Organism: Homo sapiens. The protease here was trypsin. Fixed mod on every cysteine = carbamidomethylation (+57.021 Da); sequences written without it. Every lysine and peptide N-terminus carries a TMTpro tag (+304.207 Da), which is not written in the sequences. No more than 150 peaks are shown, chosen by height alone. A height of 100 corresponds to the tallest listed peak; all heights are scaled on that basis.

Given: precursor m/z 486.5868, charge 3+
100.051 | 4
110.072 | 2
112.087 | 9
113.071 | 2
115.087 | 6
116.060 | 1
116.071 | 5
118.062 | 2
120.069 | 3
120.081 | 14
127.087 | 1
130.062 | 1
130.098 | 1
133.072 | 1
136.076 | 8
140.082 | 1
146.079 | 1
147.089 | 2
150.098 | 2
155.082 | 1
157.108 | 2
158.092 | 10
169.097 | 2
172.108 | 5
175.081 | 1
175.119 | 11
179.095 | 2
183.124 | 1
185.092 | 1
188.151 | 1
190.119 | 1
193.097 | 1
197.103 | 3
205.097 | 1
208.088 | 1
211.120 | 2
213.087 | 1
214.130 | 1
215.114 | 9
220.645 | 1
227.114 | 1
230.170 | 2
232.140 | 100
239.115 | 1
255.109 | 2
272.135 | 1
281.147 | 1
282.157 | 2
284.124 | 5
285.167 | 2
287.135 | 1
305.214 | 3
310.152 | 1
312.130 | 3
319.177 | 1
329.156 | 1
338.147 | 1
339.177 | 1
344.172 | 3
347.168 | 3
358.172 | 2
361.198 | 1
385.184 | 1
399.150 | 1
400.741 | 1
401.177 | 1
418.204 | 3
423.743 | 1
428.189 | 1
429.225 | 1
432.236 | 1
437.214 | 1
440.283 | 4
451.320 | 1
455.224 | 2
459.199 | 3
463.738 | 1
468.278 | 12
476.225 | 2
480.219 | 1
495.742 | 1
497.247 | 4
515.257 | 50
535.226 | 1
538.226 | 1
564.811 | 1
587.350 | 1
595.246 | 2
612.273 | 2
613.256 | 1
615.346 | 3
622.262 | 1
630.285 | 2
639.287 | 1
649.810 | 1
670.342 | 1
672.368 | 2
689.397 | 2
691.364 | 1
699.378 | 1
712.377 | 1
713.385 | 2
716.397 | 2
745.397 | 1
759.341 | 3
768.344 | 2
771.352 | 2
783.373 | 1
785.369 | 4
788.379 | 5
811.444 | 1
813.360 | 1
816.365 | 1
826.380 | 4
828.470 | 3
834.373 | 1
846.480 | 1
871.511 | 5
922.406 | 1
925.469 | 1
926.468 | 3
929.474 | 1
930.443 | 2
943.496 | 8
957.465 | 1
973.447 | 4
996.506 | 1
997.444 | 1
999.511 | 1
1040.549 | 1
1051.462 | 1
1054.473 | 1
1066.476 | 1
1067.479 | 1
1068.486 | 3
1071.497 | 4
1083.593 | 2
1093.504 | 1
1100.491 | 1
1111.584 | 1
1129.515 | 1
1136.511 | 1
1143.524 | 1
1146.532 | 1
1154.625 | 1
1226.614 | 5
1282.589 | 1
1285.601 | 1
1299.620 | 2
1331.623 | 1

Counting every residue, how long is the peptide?
The peptide has 10 residues.

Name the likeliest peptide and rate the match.
YFGRDPADGR [confident]

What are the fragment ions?
imm R-NH3 at 112.087, imm F at 120.081, imm Y at 136.076, y1-H2O at 157.108, y1-NH3 at 158.092, PA internal at 169.097, y1 at 175.119, DP-CO internal at 185.092, FG internal at 205.097, DP internal at 213.087, y2-H2O at 214.130, y2-NH3 at 215.114, y2 at 232.140, RD internal at 272.135, DPA internal at 284.124, intact tag at 305.214, y3-H2O at 329.156, y3 at 347.168, FGR internal at 361.198, y7-NH3²⁺ at 385.184, DPAD internal at 399.150, y4-NH3 at 401.177, y4 at 418.204, a1 at 440.283, b5-NH3²⁺ at 463.738, b1 at 468.278, FGRD internal at 476.225, y9²⁺ at 495.742, y5-H2O at 497.247, y5 at 515.257, a2 at 587.350, y6-H2O at 612.273, y6-NH3 at 613.256, b2 at 615.346, y6 at 630.285, b3 at 672.368, b4-NH3 at 811.444, y8-NH3 at 826.380, b4 at 828.470, b5-NH3 at 926.468, b5 at 943.496, y9-NH3 at 973.447, b6 at 1040.549, a7 at 1083.593, b7 at 1111.584, b8 at 1226.614

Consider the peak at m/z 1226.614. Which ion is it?
m/z 1226.614 is due to b8, that is, the first 8 residues (YFGRDPAD), charge 1+.

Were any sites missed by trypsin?
Count: 1. Location: after R4.

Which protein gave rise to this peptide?
Polyribonucleotide nucleotidyltransferase 1, mitochondrial (PNPT1, Q8TCS8), residues 735 to 744.